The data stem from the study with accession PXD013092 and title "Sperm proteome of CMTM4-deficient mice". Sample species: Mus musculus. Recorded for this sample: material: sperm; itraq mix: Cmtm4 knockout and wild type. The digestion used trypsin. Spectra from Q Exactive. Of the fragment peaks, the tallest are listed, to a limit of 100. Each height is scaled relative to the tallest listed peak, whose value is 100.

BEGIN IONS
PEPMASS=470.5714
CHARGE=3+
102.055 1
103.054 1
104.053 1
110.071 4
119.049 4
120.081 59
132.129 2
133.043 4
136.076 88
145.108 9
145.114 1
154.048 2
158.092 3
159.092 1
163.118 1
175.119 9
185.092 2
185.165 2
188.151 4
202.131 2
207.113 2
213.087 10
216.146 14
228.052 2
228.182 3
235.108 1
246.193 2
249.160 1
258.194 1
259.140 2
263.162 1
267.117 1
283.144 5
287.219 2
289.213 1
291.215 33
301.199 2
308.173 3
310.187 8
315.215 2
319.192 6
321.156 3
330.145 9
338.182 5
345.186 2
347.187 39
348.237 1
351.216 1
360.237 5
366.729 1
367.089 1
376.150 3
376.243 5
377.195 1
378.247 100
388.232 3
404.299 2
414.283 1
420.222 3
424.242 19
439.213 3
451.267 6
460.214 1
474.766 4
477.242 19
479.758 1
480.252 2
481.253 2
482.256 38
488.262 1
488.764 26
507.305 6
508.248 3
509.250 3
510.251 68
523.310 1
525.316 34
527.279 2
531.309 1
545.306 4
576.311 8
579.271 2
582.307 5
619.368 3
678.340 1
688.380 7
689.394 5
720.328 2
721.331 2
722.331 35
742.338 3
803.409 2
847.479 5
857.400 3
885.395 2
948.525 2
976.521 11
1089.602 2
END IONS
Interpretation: [iTRAQ4plex]-AMYPDYFSK[iTRAQ4plex]
Estimated confidence: confident, 99%
Competing matches: none
Modified residues: an iTRAQ 4-plex tag on the N-terminus and an iTRAQ 4-plex tag on K9
Molecular formula: C61[13C]6H96N12[15N]2O17S
Theoretical neutral mass: 1408.6941 Da
Explained intensity: 69%
Cleavages seen: 8 of 8
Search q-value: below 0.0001
Observed mass: 1408.692 Da
Explained peaks:
mz,ion
104.053,imm M
120.081,imm F
136.076,imm Y
145.108,whole tag
185.092,int(PD-CO)
188.151,a(1)+
207.113,int(FS-CO)
213.087,int(PD)
216.146,b(1)+
235.108,int(FS)
263.162,y(3)++
291.215,y(1)+
319.192,a(2)+
347.187,b(2)+
360.237,y(2)-H2O+
376.150,int(YPD)
378.247,y(2)+
482.256,a(3)+
507.305,y(3)-H2O+
510.251,b(3)+
525.316,y(3)+
688.380,y(4)+
722.331,b(5)+
803.409,y(5)+
857.400,a(6)+
885.395,b(6)+